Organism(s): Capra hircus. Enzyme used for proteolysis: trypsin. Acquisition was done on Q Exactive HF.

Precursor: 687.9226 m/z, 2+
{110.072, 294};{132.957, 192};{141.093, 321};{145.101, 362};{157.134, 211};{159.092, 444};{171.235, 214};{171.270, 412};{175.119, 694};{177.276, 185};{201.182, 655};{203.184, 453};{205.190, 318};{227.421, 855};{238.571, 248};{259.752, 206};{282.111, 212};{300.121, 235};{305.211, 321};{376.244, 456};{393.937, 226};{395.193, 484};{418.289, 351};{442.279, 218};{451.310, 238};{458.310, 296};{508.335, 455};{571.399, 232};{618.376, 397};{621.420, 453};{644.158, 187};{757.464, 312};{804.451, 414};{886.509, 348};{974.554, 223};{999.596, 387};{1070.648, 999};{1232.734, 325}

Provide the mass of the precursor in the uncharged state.
1373.831 Da, which is the difference m/z − 1.00728 multiplied by 2.

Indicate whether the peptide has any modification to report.
Yes, the peptide has an iTRAQ 8-plex tag on the N-terminus.

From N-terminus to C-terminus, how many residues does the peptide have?
9 residues.

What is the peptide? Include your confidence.
[+304.2054]-ALEWLGLIR (99%)

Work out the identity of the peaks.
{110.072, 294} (n/a);{132.957, 192} (n/a);{141.093, 321} (n/a);{145.101, 362} (n/a);{157.134, 211} (n/a);{159.092, 444} (imm(W));{171.235, 214} (n/a);{171.270, 412} (n/a);{175.119, 694} (y1);{177.276, 185} (n/a);{201.182, 655} (n/a);{203.184, 453} (n/a);{205.190, 318} (n/a);{227.421, 855} (n/a);{238.571, 248} (n/a);{259.752, 206} (n/a);{282.111, 212} (n/a);{300.121, 235} (n/a);{305.211, 321} (whole tag);{376.244, 456} (b1);{393.937, 226} (n/a);{395.193, 484} (n/a);{418.289, 351} (n/a);{442.279, 218} (n/a);{451.310, 238} (n/a);{458.310, 296} (y4);{508.335, 455} (n/a);{571.399, 232} (y5);{618.376, 397} (b3);{621.420, 453} (n/a);{644.158, 187} (n/a);{757.464, 312} (y6);{804.451, 414} (b4);{886.509, 348} (y7);{974.554, 223} (b6);{999.596, 387} (y8);{1070.648, 999} (n/a);{1232.734, 325} (n/a)

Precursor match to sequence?
The calculated m/z comes out at 687.9242, for an error of -2.3 ppm.

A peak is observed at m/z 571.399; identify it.
Assignment for m/z 571.399: y5, i.e. the last 5 residues (LGLIR), charge 1+.

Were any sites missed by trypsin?
None present.